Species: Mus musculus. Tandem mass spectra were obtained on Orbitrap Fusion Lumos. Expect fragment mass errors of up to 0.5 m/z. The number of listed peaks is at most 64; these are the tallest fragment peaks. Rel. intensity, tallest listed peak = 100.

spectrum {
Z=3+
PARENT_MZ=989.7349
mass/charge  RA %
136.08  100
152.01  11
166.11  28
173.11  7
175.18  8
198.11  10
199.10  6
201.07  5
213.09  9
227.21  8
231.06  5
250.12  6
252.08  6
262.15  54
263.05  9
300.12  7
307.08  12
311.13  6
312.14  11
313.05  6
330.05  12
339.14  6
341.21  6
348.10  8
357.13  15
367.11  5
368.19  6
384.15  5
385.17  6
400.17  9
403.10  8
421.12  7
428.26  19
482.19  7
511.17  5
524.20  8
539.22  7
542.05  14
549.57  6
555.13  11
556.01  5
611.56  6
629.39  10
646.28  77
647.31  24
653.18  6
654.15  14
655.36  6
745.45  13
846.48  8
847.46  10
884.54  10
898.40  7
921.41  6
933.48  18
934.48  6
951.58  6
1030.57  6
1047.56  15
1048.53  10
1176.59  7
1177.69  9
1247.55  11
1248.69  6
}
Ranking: {"DDS(ph)GAEDNVDTHQQQAENSTVPTADSR": 0.65, "DDSGAEDNVDT(ph)HQQQAENSTVPTADSR": 0.35}
The site of the modification is ambiguous.
Protein match: RING finger and SPRY domain-containing protein 1 (Rspry1, Q8BVR6)
Observed mass: 2966.183 Da
Fragment annotation (top candidate): 175.18 [y1]; 213.09 [b2-H2O]; 231.06 [b2]; 262.15 [y2]; 300.12 [b3-H3PO4]; 357.13 [b4-H3PO4]; 524.20 [y10++]; 629.39 [y6-NH3]; 646.28 [y6]; 647.31 [y6 iso1]; 745.45 [y7]; 846.48 [y8]; 847.46 [b16-H3PO4++]; 933.48 [y9]; 934.48 [y9 iso1]; 1030.57 [y10-NH3]; 1047.56 [y10]; 1048.53 [y10 iso1]; 1176.59 [y11]; 1247.55 [y12]; 1248.69 [y12 iso1]